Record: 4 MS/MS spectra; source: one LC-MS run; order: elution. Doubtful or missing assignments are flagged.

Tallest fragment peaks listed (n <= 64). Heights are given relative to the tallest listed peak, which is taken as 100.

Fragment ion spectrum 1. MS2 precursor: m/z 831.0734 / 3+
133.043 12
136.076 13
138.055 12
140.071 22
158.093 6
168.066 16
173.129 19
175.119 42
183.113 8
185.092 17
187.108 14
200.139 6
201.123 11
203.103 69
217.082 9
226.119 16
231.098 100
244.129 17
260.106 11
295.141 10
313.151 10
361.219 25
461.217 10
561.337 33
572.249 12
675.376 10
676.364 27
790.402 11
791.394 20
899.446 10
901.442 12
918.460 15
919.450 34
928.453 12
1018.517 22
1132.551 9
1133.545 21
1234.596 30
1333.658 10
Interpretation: TEIDKPSQMQVTDVQDN(deam)SISVR - probable, 90%; or TEIDKPSQMQVTDVQ(deam)DNSISVR - unlikely, 5%
Same sequence; the site is what is uncertain.
Protein: Fibronectin (FN1, Q28377)
Peak annotations under the best match: 231.098 = b(2)+; 203.103 = a(2)+; 175.119 = y(1)+; 919.450 = y(8)+; 561.337 = y(5)+; 1234.596 = y(11)+; 676.364 = y(6)+; 361.219 = y(3)+; 1018.517 = y(9)+; 1133.545 = y(10)+; 791.394 = y(7)+; 173.129 = int VT-CO; 185.092 = int PS; 244.129 = int DK; 187.108 = int SV; 572.249 = int PSQMQ; 901.442 = y(8)-H2O+; 201.123 = int VT; 260.106 = int QM; 899.446 = b(8)+; 313.151 = int PSQ; 1333.658 = y(12)+; 295.141 = int PSQ-H2O; 217.082 = int TD; 183.113 = int VT-H2O; 158.093 = y(1)-NH3+

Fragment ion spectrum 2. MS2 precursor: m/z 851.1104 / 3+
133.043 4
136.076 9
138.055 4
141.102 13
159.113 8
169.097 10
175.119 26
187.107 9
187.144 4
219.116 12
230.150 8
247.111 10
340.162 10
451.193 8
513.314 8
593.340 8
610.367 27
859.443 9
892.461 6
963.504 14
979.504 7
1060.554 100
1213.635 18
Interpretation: TKTETITGFQVDAVPAN(-nh3)GQPPIQR - unlikely, 25%; or TKTETITGFQVDAVPANGQ(-nh3)PPIQR - unlikely, 10%
Same sequence; the site is what is uncertain.
Peak annotations under the best match: 1060.554 = y(10)+; 610.367 = y(5)+; 175.119 = y(1)+; 1213.635 = y(12)-NH3+; 963.504 = y(9)+; 141.102 = int PA-CO; 169.097 = int PA; 451.193 = int PAN(-nh3)GQ; 593.340 = y(5)-NH3+; 513.314 = y(4)+; 230.150 = b(2)+; 979.504 = b(9)+; 892.461 = y(8)+

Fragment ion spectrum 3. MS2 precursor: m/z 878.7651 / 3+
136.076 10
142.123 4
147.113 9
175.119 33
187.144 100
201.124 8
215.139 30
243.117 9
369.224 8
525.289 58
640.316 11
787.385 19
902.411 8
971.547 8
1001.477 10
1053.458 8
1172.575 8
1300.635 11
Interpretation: TILDDLRTEDQFSVVDFN(deam)HNVR - likely, 80%; or TILDDLRTEDQFSVVDFNHN(deam)VR - unlikely, 5%
Same sequence; the site is what is uncertain.
Protein: Inter-alpha-trypsin inhibitor heavy chain 2 (ITIH2, F7DAF6)
Peak annotations under the best match: 187.144 = a(2)+; 525.289 = y(4)+; 175.119 = y(1)+; 215.139 = b(2)+; 787.385 = y(6)+; 1300.635 = b(11)+; 640.316 = y(5)+; 1001.477 = y(8)+; 902.411 = y(7)+; 1172.575 = b(10)+

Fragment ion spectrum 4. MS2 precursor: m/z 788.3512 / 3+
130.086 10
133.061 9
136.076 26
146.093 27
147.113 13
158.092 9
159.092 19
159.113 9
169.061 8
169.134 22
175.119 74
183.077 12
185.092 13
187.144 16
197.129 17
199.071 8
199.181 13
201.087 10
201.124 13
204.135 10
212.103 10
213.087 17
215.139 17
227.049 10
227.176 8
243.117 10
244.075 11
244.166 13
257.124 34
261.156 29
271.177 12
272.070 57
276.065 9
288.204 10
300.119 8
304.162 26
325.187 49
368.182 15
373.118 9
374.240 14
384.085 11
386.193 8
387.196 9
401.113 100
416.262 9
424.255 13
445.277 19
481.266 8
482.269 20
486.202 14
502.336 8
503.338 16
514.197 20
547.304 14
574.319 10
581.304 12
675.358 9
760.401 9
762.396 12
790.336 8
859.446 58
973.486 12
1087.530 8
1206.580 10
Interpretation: C(pyrocam)QEILSVDC(cam)STNNPSQMQLR - likely, 75%
Peak annotations: 401.113 = b(3)+; 175.119 = y(1)+; 859.446 = y(7)+; 272.070 = b(2)+; 514.197 = b(4)+; 547.304 = y(4)+; 486.202 = a(4)+; 973.486 = y(8)+; 271.177 = y(2)-NH3+; 762.396 = y(6)+; 244.075 = a(2)+; 384.085 = b(3)-NH3+; 288.204 = y(2)+; 158.092 = y(1)-NH3+; 675.358 = y(5)+; 416.262 = y(3)+; 373.118 = a(3)+; 1087.530 = y(9)+

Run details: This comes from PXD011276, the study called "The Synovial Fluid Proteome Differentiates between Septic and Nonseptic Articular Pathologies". Sample origin: Equus caballus. The study profiles the equine synovial fluid proteome to find protein markers that separate septic from non-septic joint disease, and osteoarthritis from osteochondrosis. Synovial fluid from clinically diagnosed horses and from healthy abattoir joints was compared by label-free quantitative proteomics. The runs here cover the healthy, osteoarthritis and osteochondrosis groups. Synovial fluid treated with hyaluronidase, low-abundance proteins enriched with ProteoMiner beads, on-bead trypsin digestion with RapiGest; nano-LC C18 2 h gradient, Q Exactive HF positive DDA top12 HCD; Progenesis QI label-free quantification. Peptides were generated by digestion with trypsin.